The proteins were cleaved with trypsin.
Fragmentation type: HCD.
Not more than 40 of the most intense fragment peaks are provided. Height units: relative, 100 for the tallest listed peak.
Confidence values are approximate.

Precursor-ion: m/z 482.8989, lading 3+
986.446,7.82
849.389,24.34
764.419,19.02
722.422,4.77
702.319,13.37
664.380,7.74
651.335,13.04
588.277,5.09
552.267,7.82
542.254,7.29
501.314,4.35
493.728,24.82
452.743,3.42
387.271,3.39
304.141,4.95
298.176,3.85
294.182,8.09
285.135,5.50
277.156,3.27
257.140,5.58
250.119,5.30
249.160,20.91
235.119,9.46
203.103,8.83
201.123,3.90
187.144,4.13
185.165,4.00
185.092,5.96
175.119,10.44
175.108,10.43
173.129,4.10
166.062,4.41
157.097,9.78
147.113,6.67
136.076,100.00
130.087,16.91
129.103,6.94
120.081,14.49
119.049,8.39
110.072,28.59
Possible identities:
1. YLSPHFNYYSR 0.99
Intensity explained: 67%; Bonds covered: 7 of 10; Neutral mass: 1445.675 Da
Identified fragments: [(110.072, "Imm-H"), (120.081, "Imm-F"), (136.076, "Imm-Y"), (157.097, "internal SP-CO"), (173.129, "internal LS-CO"), (175.119, "y1+"), (185.092, "internal SP"), (201.123, "internal LS"), (235.119, "internal PH"), (249.160, "a2+"), (257.140, "internal HF-CO"), (277.156, "b2+"), (285.135, "internal HF"), (298.176, "internal LSP"), (493.728, "y7++"), (542.254, "y8++"), (588.277, "y4+"), (702.319, "y5+"), (849.389, "y6+"), (986.446, "y7+")]